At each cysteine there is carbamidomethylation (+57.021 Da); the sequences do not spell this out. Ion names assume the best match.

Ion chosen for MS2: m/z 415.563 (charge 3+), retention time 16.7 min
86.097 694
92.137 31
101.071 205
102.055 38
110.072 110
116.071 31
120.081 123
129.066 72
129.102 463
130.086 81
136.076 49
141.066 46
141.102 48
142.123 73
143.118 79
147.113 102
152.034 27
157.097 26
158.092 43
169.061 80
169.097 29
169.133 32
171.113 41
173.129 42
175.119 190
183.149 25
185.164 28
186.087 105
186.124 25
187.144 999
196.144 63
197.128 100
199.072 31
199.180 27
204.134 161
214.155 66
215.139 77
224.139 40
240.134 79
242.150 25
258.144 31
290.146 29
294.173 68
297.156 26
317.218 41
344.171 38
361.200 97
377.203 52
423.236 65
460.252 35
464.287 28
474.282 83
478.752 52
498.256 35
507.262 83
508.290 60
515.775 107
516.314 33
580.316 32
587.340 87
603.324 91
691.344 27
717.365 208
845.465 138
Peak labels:
175.12	y1 +R
361.20	y2 +W
474.28	y3 +I
603.32	y4 +E
717.37	y5 +N
845.47	y6 +K
423.24	y6^2+
515.78	y8^2+ +GQ
215.14	b2 +TI
158.09	y1-17
344.17	y2-17
478.75	y7-17^2+
507.26	y8-17^2+
197.13	b2-18
187.14	a2
143.12	internal-IG-28
171.11	internal-IG
186.09	internal-GQ
86.10	imm(L/I)
101.07	imm(Q)
102.06	imm(E)
Candidates: {"TIGQKNEIWR": 0.99}
Formula: C55H89N17O16
Backbone bonds with an ion: 7 of 9
Observed mass: 1243.667 Da
Residues the ladder does not order: T1-I2, G3-Q4

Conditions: The sample was obtained from Roseburia intestinalis L1-82. Recorded for this sample: strain: L1-82; genome: PRJNA30005; medium: YCFA with 0.5% acetylated galactoglucomannan; time: mid-exponential phase. Proteins were digested with trypsin. MS instrument: Q Exactive | fragmentation: HCD.